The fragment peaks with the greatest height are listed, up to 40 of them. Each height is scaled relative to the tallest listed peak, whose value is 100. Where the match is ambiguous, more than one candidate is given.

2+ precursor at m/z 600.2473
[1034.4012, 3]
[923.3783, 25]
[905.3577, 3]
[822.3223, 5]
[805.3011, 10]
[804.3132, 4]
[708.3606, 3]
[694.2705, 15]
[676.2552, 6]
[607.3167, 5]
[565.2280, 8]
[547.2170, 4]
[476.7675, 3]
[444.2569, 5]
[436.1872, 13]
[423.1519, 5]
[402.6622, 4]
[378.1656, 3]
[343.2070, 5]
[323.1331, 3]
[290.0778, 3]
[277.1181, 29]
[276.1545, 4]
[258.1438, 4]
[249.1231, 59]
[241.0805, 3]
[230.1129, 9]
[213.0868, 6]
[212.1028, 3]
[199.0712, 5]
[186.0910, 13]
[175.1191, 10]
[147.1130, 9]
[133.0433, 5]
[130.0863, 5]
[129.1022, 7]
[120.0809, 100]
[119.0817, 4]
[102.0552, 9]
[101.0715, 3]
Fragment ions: y_1 +K = 147.1130, y_2 +E = 276.1545, y_3 +C[+57.0215] = 436.1872, y_4 +E = 565.2280, y_5 +E = 694.2705, y_6 +Q = 822.3223, y_7 +T = 923.3783, b_2 +FE = 277.1181, b_3 +T = 378.1656, y_1-H2O = 129.1022, y_1-NH3 = 130.0863, y_2-H2O = 258.1438, y_4-H2O = 547.2170, y_5-H2O = 676.2552, y_6-H2O = 804.3132, y_6-NH3 = 805.3011, y_6-H2O++ = 402.6622, y_7-H2O = 905.3577, y_8-H2O = 1034.4012, a_2 = 249.1231, int(TQ-H2O) = 212.1028, int(TQ) = 230.1129, int(EC[+57.0215]) = 290.0778, immonium Q = 101.0715, immonium E = 102.0552, immonium F = 120.0809, immonium C(cam) = 133.0433
Matches:
1. FETQEEC[+57.0215]EK - 0.99
Chemical formula: C49H74N12O21S
Monoisotopic mass: 1198.4812 Da
Precursor error: -1.0 ppm
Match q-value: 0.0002
Species: Salmo salar
Observed mass: 1198.480 Da
Order not fixed by the main ion series: F1-E2

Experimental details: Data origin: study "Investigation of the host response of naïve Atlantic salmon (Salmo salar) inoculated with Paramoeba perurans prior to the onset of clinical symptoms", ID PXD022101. Sample: Salmo salar. Conditions of this sample: material: blood serum. Protease for the digest: trypsin. Mass spectrometer Q Exactive, fragmentation HCD.